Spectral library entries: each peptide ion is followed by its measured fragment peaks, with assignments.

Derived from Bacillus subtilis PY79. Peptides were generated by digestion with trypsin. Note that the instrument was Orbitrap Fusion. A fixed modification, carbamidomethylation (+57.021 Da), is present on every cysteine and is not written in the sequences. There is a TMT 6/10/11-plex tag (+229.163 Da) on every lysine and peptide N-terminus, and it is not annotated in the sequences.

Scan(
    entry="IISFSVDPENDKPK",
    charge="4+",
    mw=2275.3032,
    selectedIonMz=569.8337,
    msms=[(1285.756,100,"y7"),(259.269,95),(230.171,43,"intact tag"),(830.590,36,"y3"),(1706.887,33),(1059.661,30,"y5"),(376.277,29,"y1"),(759.463,29,"b5-H2O"),(777.474,28,"b5"),(543.373,28,"b3"),(473.330,26,"y2"),(1188.703,22,"y6"),(120.081,21,"F immonium"),(690.441,18,"b4"),(1400.784,18,"y8"),(456.340,17,"b2"),(248.182,17),(1127.625,16),(343.255,15,"b1"),(110.072,13),(991.568,13,"b7"),(136.076,9),(525.362,9,"b3-H2O"),(1548.754,9),(940.642,9),(315.260,8,"a1"),(813.433,8,"PENDK internal"),(199.108,7,"PE-CO internal"),(489.362,7),(1170.683,7,"y6-H2O"),(1037.695,6),(1598.790,6),(227.103,6,"PE internal"),(1538.756,6),(662.446,6,"a4"),(602.446,5),(442.324,4),(178.233,4),(176.160,4),(901.533,4),(313.245,4),(433.299,4),(485.299,4),(175.119,4),(587.338,4,"NDK internal"),(159.092,4),(1042.634,4,"y5-NH3"),(749.478,4,"a5"),(506.310,4),(159.113,4),(386.262,4),(673.460,4),(171.113,4),(1234.627,3),(642.880,3),(672.431,3,"b4-H2O"),(1156.786,3),(455.320,3,"y2-H2O"),(701.514,3),(542.387,3),(1609.988,3),(449.781,3),(646.376,3),(447.314,3)]
)
How sure: very strong, 99%

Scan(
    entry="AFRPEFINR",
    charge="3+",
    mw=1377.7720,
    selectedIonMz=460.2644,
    msms=[(259.265,100),(1378.783,91,"precursor"),(775.412,76,"y6"),(830.475,58,"b5"),(1220.653,51),(949.533,44),(549.316,39,"y4"),(587.352,38,"b3-NH3"),(977.542,31,"b6"),(175.119,29,"y1"),(120.081,28,"F immonium"),(301.208,27,"b1"),(1062.633,24,"a7"),(448.277,22,"b2"),(678.359,22,"y5"),(230.171,22,"intact tag"),(1204.643,21),(465.304,20),(402.247,17,"y3"),(604.378,15,"b3"),(813.448,14,"b5-NH3"),(272.136,13,"y2-NH3"),(1319.735,13),(227.103,12,"PE internal"),(112.087,12,"R-NH3 immonium"),(914.488,11,"y7-NH3"),(374.172,11,"PEF internal"),(287.151,11),(1047.538,11),(660.349,11,"y5-H2O"),(248.182,10),(1090.629,10,"b7"),(559.357,10),(1149.620,10),(401.744,10),(516.300,10),(758.387,10,"y6-NH3"),(115.087,10),(1361.758,9),(1061.555,8,"y8-NH3"),(376.277,8),(273.213,8,"a1"),(819.412,8),(289.163,8,"y2"),(1078.582,8,"y8"),(602.319,7),(110.072,7),(684.406,7,"b4-NH3"),(420.282,7,"a2"),(1064.551,7),(1176.674,7),(904.500,6),(672.344,6),(562.357,6),(199.108,6,"PE-CO internal"),(1018.549,6),(158.093,6,"y1-NH3"),(1107.654,6),(576.383,6,"a3"),(757.400,5,"y6-H2O"),(255.109,5),(233.165,5),(629.384,5),(960.519,5,"b6-NH3")]
)
How sure: very strong, 99%

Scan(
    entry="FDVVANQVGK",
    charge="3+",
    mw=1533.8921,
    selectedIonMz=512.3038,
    msms=[(433.298,100,"y2"),(591.335,77,"b3"),(690.404,67,"b4"),(492.266,47,"b2"),(259.266,38),(761.441,36,"b5"),(532.367,32,"y3"),(230.170,17,"intact tag"),(875.485,14,"b6"),(376.276,11,"y1"),(1003.543,9,"b7"),(248.181,8),(563.340,7,"a3"),(662.409,7,"a4"),(643.399,7,"y4-NH3"),(186.087,6,"AN internal"),(120.081,6,"F immonium"),(986.517,5,"b7-NH3"),(660.424,5,"y4"),(472.309,4),(677.427,4),(642.414,4,"y4-H2O"),(243.109,4,"NQ internal"),(530.359,3),(892.511,3),(351.167,3),(101.071,3,"Q immonium"),(377.239,3,"b1"),(226.082,3),(132.077,3),(739.431,3),(749.468,3),(297.120,3),(1460.831,3),(1298.730,3),(847.490,3,"a6"),(768.411,2),(733.447,2,"a5"),(183.113,2),(110.071,2),(175.119,2),(432.295,2),(1427.772,2),(147.076,2),(1477.855,2),(1263.749,2),(774.471,2,"y5"),(590.339,2),(689.410,2),(740.419,2),(343.255,2),(529.356,2),(176.160,2),(279.145,2),(778.468,2),(542.352,2),(975.546,1,"a7"),(345.705,1),(209.056,1),(314.146,1,"ANQ internal"),(280.130,1),(490.319,1),(649.433,1),(562.377,1)]
)
How sure: very strong, 99%